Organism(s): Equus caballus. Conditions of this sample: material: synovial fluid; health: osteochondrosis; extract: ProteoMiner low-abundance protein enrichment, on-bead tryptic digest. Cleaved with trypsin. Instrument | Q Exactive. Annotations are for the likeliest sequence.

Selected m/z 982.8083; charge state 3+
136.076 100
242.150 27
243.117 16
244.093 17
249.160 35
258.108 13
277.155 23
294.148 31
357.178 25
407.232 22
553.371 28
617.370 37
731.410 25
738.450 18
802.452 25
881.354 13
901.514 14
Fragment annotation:
294.148	y2
407.232	y3
617.370	y5
731.410	y6
802.452	y7
901.514	y8
277.155	b2
881.354	b8
553.371	y5-CH4SO
738.450	y7-CH4SO
249.160	a2
242.150	internal LQ
244.093	internal QD
258.108	internal QE
357.178	internal LQD
136.076	Imm-Y
Interpretation: IYEDSDSALQLQDFYQEVANPLLM[+15.9949]K
Posterior probability: 90%
Other contenders: n/a
Modifications: oxidation on M24; Elemental formula: C131H200N30O45S; Precursor mass error: +0.9 ppm; Matched intensity: 97%; Bonds covered: 8 of 24; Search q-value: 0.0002; From protein: Inter-alpha-trypsin inhibitor heavy chain 4 (ITIH4, A0A3Q2H3F6); Residues: 516-540